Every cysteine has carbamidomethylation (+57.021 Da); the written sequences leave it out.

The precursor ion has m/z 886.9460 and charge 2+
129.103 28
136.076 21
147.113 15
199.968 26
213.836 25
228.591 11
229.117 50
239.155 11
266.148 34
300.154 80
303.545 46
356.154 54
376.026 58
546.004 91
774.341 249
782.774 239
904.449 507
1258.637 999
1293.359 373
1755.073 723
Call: LDAAGSPASVLQQLCDK
Match confidence: 90%
Modified residues: only the fixed ones | Mass error: -0.0 ppm | Bond coverage: 5 of 16 | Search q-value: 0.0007 | Protein's organism: Chlamydomonas reinhardtii | Observed mass: 1771.877 Da | Residues whose order the peaks leave open: L1-D2, A4-S6, P7-V10, L11-D16
Fragment annotation:
129.103 28 y1-H2O
136.076 21 n/a
147.113 15 y1
199.968 26 n/a
213.836 25 n/a
228.591 11 n/a
229.117 50 b2
239.155 11 n/a
266.148 34 n/a
300.154 80 b3
303.545 46 n/a
356.154 54 n/a
376.026 58 n/a
546.004 91 n/a
774.341 249 y6-NH3
782.774 239 n/a
904.449 507 y7
1258.637 999 y11
1293.359 373 n/a
1755.073 723 n/a

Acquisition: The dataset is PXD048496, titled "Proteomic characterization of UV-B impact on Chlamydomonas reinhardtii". Biological source: Chlamydomonas reinhardtii. The enzyme used for digestion was trypsin. Instrument = Q Exactive HF.